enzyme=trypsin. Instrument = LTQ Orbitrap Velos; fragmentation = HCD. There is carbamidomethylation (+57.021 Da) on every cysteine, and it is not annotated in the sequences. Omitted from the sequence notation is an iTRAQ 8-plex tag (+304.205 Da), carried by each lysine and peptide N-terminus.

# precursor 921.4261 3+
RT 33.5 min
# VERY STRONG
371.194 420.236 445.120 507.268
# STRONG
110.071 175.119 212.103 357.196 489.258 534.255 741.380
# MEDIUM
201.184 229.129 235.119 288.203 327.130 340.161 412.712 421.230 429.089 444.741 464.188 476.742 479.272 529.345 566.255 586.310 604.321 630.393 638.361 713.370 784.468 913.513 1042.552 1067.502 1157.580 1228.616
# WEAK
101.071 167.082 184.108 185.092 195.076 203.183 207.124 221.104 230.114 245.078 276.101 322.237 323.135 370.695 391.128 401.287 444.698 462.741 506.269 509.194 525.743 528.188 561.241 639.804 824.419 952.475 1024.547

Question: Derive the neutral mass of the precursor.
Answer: Mass (neutral) 2761.256 Da, computed as (m/z − 1.00728) × 3.

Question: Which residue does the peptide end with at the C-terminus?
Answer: Arginine, symbol R.

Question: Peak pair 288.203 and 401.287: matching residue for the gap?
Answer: The match is leucine or isoleucine (L/I): gap 113.084, residue mass 113.084.

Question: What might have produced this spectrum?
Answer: DSPHM(ox)QDPNQADEEAM(ox)TQIIR
Assignment confidence: high

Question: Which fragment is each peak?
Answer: 101.07 immonium Q, 110.07 immonium H, 167.08 int. SP-H2O, 175.12 y1, 184.11 int. PN-CO, 185.09 int. SP, 207.12 int. PH-CO, 212.10 int. PN, 230.11 int. TQ, 235.12 int. PH, 245.08 int. DE, 276.10 int. M(ox)Q, 288.20 y2, 327.13 int. DPN, 340.16 int. PNQ, 371.19 b4^2, 391.13 int. M(ox)QD, 401.29 y3, 420.24 b1, 479.27 a2, 489.26 y8^2, 507.27 b2, 528.19 int. HM(ox)QD, 529.35 y4, 566.26 b7^2, 586.31 b3-H2O, 604.32 b3, 630.39 y5, 741.38 b4, 784.47 y7-CH4SO, 824.42 b5-CH4SO, 913.51 y8-CH4SO, 952.48 b6-CH4SO, 1042.55 y9-CH4SO, 1067.50 b7-CH4SO, 1157.58 y10-CH4SO, 1228.62 y11-CH4SO

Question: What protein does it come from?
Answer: Nuclear transcription factor Y subunit alpha (Nfya, P18576, Rattus norvegicus), residues 319 to 339.